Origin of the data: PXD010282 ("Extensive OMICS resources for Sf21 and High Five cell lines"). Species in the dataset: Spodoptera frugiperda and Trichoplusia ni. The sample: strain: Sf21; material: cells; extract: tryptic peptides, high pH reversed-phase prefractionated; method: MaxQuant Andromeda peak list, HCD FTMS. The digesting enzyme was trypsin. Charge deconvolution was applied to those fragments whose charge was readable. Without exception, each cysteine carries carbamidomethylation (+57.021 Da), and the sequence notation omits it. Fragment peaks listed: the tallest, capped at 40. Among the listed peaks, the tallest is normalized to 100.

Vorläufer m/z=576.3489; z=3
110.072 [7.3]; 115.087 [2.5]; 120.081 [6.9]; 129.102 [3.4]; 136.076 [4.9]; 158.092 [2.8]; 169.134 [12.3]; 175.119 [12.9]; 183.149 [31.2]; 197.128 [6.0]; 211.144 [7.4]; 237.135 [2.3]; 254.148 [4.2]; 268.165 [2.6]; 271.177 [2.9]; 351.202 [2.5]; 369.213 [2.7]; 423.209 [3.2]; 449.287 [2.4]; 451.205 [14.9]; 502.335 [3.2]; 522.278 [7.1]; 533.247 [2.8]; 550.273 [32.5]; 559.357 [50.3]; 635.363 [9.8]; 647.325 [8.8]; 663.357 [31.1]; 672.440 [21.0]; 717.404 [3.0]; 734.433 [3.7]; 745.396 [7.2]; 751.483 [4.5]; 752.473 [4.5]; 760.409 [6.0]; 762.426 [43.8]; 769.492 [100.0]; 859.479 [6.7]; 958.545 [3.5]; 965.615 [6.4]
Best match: NAQHVIVPVPIGTIIR (0.99)
PTMs: none
Chemical formula: C79H135N23O20
Monoisotopic mass: 1726.0254 Da
Error: -0.3 ppm
Explained intensity: 91%
Bond coverage: 10 of 15
Neutral mass: 1726.025 Da
Order taken from the database: N1-H4, T13-I15
Fragment ions: 110.07: Imm-H, 158.09: a2, 169.13: internal VP-CO, 175.12: y1, 183.15: internal PI-CO, 197.13: internal VP, 211.14: internal PI, 237.14: internal HV, 268.17: internal PIG, 271.18: y2-NH3, 369.21: internal PIGT, 423.21: a4, 449.29: internal HVIV, 451.21: b4, 502.34: y4, 522.28: a5, 533.25: b5-NH3, 550.27: b5, 559.36: y5, 635.36: a6, 663.36: b6, 672.44: y6, 734.43: a7, 745.40: b7-NH3, 751.48: y7-H2O, 752.47: y7-NH3, 762.43: b7, 769.49: y7, 859.48: b8, 958.55: b9, 965.62: y9